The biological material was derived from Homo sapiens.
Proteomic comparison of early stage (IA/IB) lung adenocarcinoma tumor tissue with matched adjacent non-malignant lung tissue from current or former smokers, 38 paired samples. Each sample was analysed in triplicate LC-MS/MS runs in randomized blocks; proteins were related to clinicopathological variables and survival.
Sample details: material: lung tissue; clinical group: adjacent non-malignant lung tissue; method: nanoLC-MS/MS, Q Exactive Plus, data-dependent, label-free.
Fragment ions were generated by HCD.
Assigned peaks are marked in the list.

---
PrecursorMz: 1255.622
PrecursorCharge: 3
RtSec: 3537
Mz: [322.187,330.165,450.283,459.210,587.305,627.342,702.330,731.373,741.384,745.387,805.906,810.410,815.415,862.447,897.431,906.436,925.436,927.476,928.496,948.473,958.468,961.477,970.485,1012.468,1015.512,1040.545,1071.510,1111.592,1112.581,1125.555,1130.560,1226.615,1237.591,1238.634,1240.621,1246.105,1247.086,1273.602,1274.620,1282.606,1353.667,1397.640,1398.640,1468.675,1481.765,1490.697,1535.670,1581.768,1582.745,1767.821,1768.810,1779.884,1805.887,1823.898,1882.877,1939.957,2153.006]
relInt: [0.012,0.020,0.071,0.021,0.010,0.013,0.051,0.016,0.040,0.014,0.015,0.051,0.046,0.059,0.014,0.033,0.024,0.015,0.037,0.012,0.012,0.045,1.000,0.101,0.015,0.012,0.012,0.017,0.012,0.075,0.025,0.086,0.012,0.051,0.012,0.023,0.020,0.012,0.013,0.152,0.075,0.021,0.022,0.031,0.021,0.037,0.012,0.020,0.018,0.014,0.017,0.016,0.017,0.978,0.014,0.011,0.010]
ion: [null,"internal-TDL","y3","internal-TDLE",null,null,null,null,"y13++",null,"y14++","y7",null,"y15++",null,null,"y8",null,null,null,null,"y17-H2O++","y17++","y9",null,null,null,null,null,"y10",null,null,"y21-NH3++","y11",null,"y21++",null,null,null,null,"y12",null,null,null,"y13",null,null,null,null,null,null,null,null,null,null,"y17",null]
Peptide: ELQEIN(deam)RVYKEMYKTDLEKDIISDTSGDFRK
Confidence: tentative, 50%
Close rivals: ELQ(deam)EINRVYKEMYKTDLEKDIISDTSGDFRK (speculative, 30%); ELQEINRVYKEMYKTDLEKDIISDTSGDFRK via the M+1 peak (speculative, 10%)